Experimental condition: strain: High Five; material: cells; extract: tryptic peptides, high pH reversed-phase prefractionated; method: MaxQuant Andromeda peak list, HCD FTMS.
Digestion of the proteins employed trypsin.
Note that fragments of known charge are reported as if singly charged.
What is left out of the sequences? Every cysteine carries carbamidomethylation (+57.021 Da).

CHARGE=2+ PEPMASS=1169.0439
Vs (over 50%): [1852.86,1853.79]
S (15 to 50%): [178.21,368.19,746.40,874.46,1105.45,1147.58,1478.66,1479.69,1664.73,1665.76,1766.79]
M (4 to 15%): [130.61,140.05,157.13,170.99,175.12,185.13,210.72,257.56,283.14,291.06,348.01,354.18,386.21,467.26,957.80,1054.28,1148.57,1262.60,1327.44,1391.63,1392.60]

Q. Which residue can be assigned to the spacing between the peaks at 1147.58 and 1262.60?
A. Observed 115.02, residue mass 115.03, matched to aspartate (D).

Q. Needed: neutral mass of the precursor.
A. 2336.073 Da, calculated as (m/z − 1.00728) × 2.

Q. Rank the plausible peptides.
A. {"AINSVSTGESEDCIQACQLVR": 0.99}

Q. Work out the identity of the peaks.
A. a2 = 157.13 | y1 = 175.12 | b2 = 185.13 | b4-H2O = 368.19 | b4 = 386.21 | b5-H2O = 467.26 | y6 = 746.40 | y7 = 874.46 | y9 = 1147.58 | y10 = 1262.60 | y11 = 1391.63 | y12 = 1478.66 | y14 = 1664.73

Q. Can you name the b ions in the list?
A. b2 and b4.

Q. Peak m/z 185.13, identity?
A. At m/z 185.13 the ion is b2, which denotes the first 2 residues (AI), charge 1+.

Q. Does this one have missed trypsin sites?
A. Zero missed sites.